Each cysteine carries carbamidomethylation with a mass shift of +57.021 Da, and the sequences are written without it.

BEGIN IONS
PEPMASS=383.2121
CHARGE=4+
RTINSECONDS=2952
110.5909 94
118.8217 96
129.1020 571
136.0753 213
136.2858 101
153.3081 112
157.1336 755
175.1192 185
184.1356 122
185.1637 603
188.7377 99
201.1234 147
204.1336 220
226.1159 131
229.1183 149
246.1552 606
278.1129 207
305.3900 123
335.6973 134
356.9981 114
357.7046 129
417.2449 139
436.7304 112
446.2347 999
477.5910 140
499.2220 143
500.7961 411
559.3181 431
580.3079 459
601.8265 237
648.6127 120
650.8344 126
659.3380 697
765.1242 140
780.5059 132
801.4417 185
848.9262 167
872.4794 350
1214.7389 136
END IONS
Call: VLDSDKANKLAEAR
Confidence in the match: firm
PTMs: none | Elemental formula: C64H112N20O23 | Monoisotopic mass: 1528.8209 Da | Mass error: -1.1 ppm | Bond coverage: 8 of 13 | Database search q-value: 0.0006 | Neutral mass: 1528.819 Da | Order not shown by the fragments: S4-D5, K6-K9, A11-E12
Marked peaks: y_1 175.1192; a_2 185.1637; int. LD-CO 201.1234; int. LD 229.1183; y_2 246.1552; y_6-NH3²⁺ 335.6973; y_4 446.2347; y_13³⁺ 477.5910; y_9²⁺ 500.7961; y_5 559.3181; y_11²⁺ 601.8265; y_12-NH3²⁺ 650.8344; y_12²⁺ 659.3380

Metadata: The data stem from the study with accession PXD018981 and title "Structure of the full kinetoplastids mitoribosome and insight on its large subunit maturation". Organisms in this study: Leishmania tarentolae and Trypanosoma cruzi cruzi. For digestion, trypsin was used. Spectra were acquired on Q Exactive.